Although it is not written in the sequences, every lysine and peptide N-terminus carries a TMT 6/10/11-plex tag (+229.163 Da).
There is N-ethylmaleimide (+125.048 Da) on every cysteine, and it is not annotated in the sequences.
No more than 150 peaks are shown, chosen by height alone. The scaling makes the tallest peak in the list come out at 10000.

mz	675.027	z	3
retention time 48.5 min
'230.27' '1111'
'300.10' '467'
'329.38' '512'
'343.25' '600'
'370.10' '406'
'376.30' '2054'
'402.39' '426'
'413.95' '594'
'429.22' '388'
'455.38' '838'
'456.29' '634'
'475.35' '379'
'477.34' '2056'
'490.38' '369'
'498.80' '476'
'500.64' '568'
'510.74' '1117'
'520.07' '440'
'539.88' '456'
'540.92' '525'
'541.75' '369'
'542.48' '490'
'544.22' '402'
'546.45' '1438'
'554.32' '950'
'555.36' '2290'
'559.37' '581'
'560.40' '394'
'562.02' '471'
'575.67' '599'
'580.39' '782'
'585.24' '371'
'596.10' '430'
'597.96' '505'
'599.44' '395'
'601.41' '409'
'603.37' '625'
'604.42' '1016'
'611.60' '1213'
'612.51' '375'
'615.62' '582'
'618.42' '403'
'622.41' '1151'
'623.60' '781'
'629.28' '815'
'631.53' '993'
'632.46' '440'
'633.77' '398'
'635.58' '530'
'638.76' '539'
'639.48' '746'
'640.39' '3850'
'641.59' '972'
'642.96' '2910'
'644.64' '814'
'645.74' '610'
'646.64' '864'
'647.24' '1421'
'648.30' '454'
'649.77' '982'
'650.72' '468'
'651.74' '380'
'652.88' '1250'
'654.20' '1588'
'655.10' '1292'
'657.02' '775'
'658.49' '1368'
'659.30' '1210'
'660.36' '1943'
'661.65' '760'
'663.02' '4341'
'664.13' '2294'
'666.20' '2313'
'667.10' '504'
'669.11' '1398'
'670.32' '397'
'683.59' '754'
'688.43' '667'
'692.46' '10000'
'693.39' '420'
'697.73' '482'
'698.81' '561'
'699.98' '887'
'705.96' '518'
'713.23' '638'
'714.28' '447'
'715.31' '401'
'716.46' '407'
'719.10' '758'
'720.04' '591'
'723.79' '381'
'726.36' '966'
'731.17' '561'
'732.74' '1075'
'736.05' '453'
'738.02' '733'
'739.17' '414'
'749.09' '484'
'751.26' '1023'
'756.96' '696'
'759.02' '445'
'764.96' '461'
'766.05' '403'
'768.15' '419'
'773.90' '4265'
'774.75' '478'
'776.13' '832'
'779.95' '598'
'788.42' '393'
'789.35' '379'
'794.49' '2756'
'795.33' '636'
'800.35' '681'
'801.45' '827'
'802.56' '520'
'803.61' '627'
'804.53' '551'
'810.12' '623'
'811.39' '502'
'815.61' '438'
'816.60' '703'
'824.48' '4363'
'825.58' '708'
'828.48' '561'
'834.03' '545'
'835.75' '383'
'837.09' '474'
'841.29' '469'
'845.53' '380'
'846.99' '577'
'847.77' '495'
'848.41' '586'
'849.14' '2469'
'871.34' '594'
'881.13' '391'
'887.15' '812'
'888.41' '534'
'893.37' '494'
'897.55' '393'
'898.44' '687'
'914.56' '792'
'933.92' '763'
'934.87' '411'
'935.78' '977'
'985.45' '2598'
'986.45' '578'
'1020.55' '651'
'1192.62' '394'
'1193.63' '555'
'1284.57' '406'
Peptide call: AGALQCSPSDVYTK
Estimated confidence: 0.90
Mods: only the fixed ones
Chemical formula: C83[13C]8H145N19[15N]2O28S
Matched intensity: 26%
Bond coverage: 7 of 13
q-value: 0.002
Precursor neutral mass: 2022.059 Da
Marked peaks: 376.30 y(1), 429.22 b(3), 477.34 y(2), 554.32 y(8)-H2O^2+, 622.41 y(3)-H2O, 640.39 y(3), 642.96 b(10)^2+, 692.46 b(11)^2+, 773.90 b(12)^2+, 824.48 b(13)^2+, 898.44 b(6), 985.45 b(7), 986.45 b(7) M+1, 1284.57 b(10)

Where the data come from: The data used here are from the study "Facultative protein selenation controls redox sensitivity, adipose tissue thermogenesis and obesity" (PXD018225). Taxon: Mus musculus. The protein sample was treated with trypsin for digestion. The mass spectrometer used was LTQ Orbitrap Velos, with CID as the fragmentation method. Fragment m/z values are accurate only to about 0.5.